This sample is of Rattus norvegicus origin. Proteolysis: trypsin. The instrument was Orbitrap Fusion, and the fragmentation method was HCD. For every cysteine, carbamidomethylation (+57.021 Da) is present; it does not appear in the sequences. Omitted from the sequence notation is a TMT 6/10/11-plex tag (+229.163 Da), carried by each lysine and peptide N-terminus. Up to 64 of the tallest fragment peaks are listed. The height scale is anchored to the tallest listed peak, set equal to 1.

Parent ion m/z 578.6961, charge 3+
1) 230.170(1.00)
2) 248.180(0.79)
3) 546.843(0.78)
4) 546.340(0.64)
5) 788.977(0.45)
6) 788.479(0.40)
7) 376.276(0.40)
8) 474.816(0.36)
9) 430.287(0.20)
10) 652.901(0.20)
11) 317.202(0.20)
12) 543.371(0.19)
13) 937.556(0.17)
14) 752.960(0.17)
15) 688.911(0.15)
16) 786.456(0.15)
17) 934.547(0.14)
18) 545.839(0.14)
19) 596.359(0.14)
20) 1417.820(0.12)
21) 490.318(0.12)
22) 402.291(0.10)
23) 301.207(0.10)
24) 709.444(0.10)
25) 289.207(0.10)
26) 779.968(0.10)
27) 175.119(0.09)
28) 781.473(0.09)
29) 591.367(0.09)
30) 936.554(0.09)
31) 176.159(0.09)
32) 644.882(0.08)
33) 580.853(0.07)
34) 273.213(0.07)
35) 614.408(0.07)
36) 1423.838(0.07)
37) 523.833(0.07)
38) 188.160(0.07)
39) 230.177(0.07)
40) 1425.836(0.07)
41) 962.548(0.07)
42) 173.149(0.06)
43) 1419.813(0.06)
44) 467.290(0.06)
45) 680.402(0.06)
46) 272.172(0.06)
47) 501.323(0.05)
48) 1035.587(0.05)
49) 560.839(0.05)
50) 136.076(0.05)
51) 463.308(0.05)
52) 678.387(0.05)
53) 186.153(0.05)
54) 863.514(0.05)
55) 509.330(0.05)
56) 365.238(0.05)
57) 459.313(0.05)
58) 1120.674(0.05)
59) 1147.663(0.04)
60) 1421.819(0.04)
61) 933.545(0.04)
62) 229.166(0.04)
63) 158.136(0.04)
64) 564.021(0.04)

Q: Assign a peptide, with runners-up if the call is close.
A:
#1 SILAGDKTNK: 99%

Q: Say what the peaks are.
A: 230.170 cleaved tag, 289.207 a1, 317.202 b1, 376.276 y1, 402.291 a2, 430.287 b2, 474.816 y4^2+, 490.318 y2, 543.371 b3, 560.839 y6^2+, 591.367 y3, 596.359 y7^2+, 614.408 b4, 652.901 y8^2+, 709.444 y9^2+, 786.456 b6, 1120.674 y6